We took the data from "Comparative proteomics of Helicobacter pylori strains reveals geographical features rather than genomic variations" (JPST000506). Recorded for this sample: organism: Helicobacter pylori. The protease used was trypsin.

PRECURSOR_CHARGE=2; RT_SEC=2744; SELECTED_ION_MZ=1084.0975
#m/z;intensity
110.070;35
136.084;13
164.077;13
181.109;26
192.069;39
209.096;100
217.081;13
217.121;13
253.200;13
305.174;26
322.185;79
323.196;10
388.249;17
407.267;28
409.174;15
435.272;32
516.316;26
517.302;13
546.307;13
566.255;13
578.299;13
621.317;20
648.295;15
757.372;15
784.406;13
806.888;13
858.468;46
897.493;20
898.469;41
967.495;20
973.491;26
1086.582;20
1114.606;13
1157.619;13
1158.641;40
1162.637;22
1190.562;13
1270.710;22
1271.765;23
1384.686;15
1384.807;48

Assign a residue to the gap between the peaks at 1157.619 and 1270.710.
The gap amounts to 113.091; the matching residue is leucine or isoleucine (L/I) at residue mass 113.084.

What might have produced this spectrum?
{"AHILEGYLIALDNIDEIVR": "99%"}

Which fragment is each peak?
imm(H) at 110.070, a2 at 181.109, b3 at 322.185, b4 at 435.272, y4 at 516.316, b5-H2O at 546.307, b7 at 784.406, y7 at 858.468, b8 at 897.493, y8 at 973.491, y9 at 1086.582, y10 at 1157.619, y11 at 1270.710

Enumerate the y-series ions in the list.
y4, y7, y8, y9, y10 and y11.

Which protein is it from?
DNA gyrase subunit A (gyrA, P48370, Helicobacter pylori), residues 379 to 397.